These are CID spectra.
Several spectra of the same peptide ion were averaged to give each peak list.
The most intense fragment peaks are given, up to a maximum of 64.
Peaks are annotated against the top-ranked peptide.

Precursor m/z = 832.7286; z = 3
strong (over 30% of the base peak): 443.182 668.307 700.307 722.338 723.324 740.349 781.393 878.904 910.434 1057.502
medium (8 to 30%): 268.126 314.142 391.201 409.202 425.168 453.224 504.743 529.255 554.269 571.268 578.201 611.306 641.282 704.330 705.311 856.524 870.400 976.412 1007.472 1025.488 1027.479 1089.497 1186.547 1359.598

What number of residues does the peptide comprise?
Residues: 22.

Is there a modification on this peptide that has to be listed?
No modifications to list.

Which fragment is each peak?
314.142 → internal-ANQ
391.201 → y6²⁺
425.168 → b4-H2O
443.182 → b4
453.224 → y3
529.255 → y8²⁺
554.269 → y4
571.268 → internal-PSTIGD
641.282 → b6
668.307 → y5
722.338 → b7-H2O
723.324 → b7-NH3
740.349 → b7
781.393 → y6
878.904 → y15²⁺
910.434 → y7
1007.472 → b10-H2O
1025.488 → b10
1027.479 → y18²⁺
1057.502 → y8
1186.547 → y9

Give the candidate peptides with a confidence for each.
1) EANQPTVPSTIGDEFEINTFMR, 0.99

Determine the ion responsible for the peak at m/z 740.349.
m/z 740.349 = b7; the first 7 residues (EANQPTV), charge 1+.

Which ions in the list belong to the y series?
y3, y4, y5, y6, y7, y8, y9, y15 and y18.

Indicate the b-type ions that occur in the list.
b4, b6, b7 and b10.